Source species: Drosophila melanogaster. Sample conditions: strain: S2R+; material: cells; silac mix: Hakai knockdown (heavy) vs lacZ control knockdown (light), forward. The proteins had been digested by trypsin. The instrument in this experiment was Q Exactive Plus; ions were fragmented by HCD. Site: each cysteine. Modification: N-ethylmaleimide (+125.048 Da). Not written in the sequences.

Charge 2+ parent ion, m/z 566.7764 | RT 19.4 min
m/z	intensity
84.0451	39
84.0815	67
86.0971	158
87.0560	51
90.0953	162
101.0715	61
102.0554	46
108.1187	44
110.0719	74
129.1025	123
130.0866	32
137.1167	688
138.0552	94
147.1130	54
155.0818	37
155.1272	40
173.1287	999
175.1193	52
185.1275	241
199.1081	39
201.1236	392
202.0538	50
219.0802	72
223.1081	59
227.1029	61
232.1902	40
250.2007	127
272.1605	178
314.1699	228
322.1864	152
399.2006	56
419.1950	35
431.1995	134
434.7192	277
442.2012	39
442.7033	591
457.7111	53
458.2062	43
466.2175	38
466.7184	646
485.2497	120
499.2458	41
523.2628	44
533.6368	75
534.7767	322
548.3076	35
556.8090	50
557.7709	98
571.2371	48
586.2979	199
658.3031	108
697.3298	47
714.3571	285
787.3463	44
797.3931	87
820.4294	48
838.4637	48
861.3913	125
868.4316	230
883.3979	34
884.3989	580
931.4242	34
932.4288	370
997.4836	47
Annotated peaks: y1 +R(+10.01) at 185.13 | y2 +H at 322.19 | y3 +Y at 485.25 | y4 +T at 586.30 | y5 +Q at 714.36 | y6 +M(+15.99) at 861.39 | y6++ at 431.20 | y7 +A at 932.43 | y7++ at 466.72 | y8++ +I at 523.26 | b2 +SI at 201.12 | b3 +A at 272.16 | b4 +M(+15.99) at 419.20 | y5-NH3 at 697.33 | y6-CH4SO at 797.39 | y6-CH4SO++ at 399.20 | y7-CH4SO at 868.43 | y7-CH4SO++ at 434.72 | y7-H2O++ at 457.71 | y7-NH3++ at 458.21 | a2 at 173.13 | parent-CH4SO++ at 534.78 | parent-H2O++ at 557.77 | int. AM(+15.99) at 219.08 | imm Q-NH3 at 84.05 | imm L/I at 86.10 | imm Q at 101.07 | imm H at 110.07
Sequence: SIAM(+15.99)QTYHR(+10.01)
ID confidence: almost certain, 99%
Lower-ranked matches: n/a
Modifications: oxidation on M4 and a heavy SILAC label on R9; Explained intensity: 58%; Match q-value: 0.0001